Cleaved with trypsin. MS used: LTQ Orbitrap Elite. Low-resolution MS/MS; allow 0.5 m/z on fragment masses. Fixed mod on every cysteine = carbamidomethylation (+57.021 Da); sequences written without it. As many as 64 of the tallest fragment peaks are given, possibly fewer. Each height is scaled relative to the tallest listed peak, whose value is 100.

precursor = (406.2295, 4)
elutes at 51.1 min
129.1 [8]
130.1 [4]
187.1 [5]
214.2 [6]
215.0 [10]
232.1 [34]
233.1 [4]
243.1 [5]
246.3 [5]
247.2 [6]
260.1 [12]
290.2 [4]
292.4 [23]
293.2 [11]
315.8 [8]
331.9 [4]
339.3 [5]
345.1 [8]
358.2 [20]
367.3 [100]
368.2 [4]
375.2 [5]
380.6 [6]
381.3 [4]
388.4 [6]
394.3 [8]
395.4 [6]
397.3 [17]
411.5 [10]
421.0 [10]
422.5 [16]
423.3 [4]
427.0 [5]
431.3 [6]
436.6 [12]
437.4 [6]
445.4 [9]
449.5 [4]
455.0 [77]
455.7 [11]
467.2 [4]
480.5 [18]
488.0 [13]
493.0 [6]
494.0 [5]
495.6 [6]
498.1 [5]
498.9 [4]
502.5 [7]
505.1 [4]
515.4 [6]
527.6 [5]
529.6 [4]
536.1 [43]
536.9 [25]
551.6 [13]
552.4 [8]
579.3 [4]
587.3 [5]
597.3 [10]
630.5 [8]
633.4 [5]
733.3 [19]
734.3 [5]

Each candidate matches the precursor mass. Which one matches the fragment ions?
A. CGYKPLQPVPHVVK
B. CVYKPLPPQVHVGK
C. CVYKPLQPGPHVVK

CVYKPLQPGPHVVK, listed as C. Compare the matched b and y ions: 10 for A, 10 for B and 19 for C.

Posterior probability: 0.99
Fragment matches:
mz,ion
367.3,y7^2+
455.0,y12^3+
536.1,y10^2+
232.1,a2
358.2,y10^3+ or y7-H2O^2+
733.3,y7
488.0,y9^2+ or y13^3+
260.1,b2
445.4,b7^2+
630.5,b11-H2O^2+
345.1,y3
431.3,y8^2+
734.3,y7 iso1
579.3,y5